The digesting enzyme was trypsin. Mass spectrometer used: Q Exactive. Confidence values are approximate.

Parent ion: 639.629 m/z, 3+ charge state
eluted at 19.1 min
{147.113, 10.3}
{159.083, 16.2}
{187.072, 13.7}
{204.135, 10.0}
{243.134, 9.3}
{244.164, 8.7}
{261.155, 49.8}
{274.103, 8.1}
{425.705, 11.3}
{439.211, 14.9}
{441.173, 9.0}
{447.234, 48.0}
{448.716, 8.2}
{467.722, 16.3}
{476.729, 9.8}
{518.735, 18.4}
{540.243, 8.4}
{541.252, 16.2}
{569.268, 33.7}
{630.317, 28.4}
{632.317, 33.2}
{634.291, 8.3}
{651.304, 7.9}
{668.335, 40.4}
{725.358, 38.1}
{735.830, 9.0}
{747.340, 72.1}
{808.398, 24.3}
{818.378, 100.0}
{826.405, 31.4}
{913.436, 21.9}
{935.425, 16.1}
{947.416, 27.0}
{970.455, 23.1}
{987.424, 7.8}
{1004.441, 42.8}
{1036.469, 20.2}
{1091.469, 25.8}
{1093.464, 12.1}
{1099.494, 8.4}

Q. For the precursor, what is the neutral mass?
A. It comes to 1915.865 Da, via (m/z − 1.00728) × 3.

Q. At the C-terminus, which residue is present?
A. K = lysine.

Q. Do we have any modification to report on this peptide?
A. No, none to report.

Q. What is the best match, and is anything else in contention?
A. {"KPNNDVGTSGEADNAWGGK": 0.99}

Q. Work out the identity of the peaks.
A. 147.113 y1, 187.072 internal-GE, 204.135 y2, 261.155 y3, 274.103 internal-SGE, 441.173 internal-PNND, 447.234 y4, 476.729 b10-18^2, 540.243 internal-PNNDV, 541.252 b11-18^2, 569.268 b5, 632.317 y6, 651.304 b6-17, 668.335 b6, 725.358 b7, 735.830 b15^2, 747.340 y7, 808.398 b8-18, 818.378 y8, 826.405 b8, 913.436 b9, 947.416 y9, 970.455 b10, 987.424 y10-17, 1004.441 y10, 1091.469 y11, 1099.494 b11

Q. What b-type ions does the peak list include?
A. b5, b6, b7, b8, b9, b10, b11 and b15.

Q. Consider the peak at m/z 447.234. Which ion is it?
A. The peak at m/z 447.234 is the ion y4, which here means the last 4 residues (WGGK), charge 1+.

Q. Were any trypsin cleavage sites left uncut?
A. No missed sites.